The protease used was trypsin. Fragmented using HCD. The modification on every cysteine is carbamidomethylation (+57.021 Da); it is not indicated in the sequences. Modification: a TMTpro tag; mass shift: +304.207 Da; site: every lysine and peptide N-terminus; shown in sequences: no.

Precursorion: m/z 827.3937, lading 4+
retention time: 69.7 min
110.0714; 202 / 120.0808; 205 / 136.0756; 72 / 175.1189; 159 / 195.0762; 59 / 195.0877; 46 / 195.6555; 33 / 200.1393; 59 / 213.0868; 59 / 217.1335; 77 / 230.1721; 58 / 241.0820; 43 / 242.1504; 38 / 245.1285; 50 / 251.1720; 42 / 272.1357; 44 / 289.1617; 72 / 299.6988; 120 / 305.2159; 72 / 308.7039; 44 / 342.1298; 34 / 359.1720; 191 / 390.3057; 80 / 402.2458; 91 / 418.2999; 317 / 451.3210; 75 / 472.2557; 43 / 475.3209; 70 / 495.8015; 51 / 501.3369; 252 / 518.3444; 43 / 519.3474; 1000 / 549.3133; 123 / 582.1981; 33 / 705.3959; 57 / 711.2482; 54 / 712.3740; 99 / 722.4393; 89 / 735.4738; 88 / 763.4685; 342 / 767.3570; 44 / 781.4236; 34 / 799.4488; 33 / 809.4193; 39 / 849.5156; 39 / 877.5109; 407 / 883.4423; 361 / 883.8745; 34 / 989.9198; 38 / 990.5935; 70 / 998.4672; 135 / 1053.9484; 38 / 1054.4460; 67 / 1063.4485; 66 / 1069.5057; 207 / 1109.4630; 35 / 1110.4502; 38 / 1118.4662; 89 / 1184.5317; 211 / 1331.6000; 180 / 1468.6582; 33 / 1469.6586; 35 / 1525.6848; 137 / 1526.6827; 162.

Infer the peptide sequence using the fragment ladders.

Neutral precursor mass: 3305.546 Da, from m/z 827.3937 at charge 4+.

y ions read from the C-terminal end; the starting point is water plus a proton (19.018):
y1 175.1189: +156.1011 = R
y2 289.1617: +114.0428 = N
y3 402.2458: +113.0841 = L/I
y4 549.3133: +147.0675 = F
y5 712.3740: +163.0607 = Y
y7 883.4423: +171.0683 = a gap that fits G + N (order open)
y8 998.4672: +115.0249 = D
y9 1069.5057: +71.0385 = A
y10 1184.5317: +115.0260 = D
y11 1331.6000: +147.0683 = F
y12 1468.6582: +137.0582 = H
y13 1525.6848: +57.0266 = G
Final y -> MH+: 1780.87 = a gap (residues unknown)

b ions, from the N-terminus, starting at a proton (1.007):
b1 418.2999: +417.2926 = L/I with the terminal +304.21
b2 519.3474: +101.0475 = T
b4 763.4685: +244.1211 = a gap that fits F + P, or L/I + M (order open)
b5 877.5109: +114.0424 = N
b6 990.5935: +113.0826 = L/I

Across the two ladders, b 990.5935 to the complement of y 1525.6848: 791.28 = a gap (residues unknown)

Result: LT[gap 244.1211]NL[gap 791.28]GHFDAD[gap 171.0683]YFLNR, incomplete where a mass is shown. L = Leu or Ile.

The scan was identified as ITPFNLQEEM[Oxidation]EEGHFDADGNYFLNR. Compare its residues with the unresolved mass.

244.1211 = PF (calculated 244.121)
791.28 = QEEM[Oxidation]EE (calculated 791.264)
171.0683 = GN (calculated 171.064)
Whole peptide: calculated 3305.526 Da, measured 3305.546.

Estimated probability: 99%
Fragment ions:
110.0714 Imm-H
120.0808 Imm-F
136.0756 Imm-Y
175.1189 y1
195.0877 int(GH)
217.1335 int(PF-CO)
242.1504 int(LQ)
245.1285 int(PF)
272.1357 y2-NH3
289.1617 y2
305.2159 whole tag
359.1720 int(PFN)
390.3057 a1
402.2458 y3
418.2999 b1
472.2557 int(PFNL)
501.3369 b2-H2O
519.3474 b2
549.3133 y4
712.3740 y5
735.4738 a4
763.4685 b4
849.5156 a5
877.5109 b5
883.4423 y7
883.8745 y15-NH3 2+
990.5935 b6
998.4672 y8
1069.5057 y9
1184.5317 y10
1331.6000 y11
1468.6582 y12
1469.6586 y12 isotope
1525.6848 y13
1526.6827 y13 isotope